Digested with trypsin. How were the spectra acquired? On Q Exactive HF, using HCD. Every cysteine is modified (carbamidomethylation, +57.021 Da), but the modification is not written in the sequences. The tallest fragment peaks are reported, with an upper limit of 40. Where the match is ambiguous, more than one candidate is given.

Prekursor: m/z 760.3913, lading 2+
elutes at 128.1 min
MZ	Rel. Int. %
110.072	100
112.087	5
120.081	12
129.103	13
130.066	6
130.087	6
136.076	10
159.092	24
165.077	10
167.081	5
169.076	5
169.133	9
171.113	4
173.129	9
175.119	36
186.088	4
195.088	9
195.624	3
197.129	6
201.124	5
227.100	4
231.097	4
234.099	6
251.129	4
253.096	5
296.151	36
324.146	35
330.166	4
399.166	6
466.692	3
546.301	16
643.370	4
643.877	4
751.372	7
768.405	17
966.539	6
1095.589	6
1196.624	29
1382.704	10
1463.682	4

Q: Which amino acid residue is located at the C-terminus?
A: Arginine, written R.

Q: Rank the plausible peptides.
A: HWTEVVPVFSYR
Certainty: very high, 99%

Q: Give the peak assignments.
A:
imm. H	110.072
imm. R-NH3	112.087
imm. F	120.081
imm. Y	136.076
imm. W	159.092
internal VP-CO	169.133
y1	175.119
internal VP	197.129
internal TE	231.097
a2	296.151
b2	324.146
internal TEV	330.166
prec-H2O²⁺	751.372
y6	768.405
y8	966.539
y9	1095.589
y10	1196.624
y11	1382.704

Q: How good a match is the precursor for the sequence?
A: The calculated value is m/z 760.3883, and the resulting error is +4.0 ppm.

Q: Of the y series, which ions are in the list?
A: y1, y6, y8, y9, y10 and y11.

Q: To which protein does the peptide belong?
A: AAA+ ATPase domain-containing protein (CHLRE_14g627576v5, A0A2K3CYE9), residues 2097 to 2108.

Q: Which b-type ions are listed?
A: b2.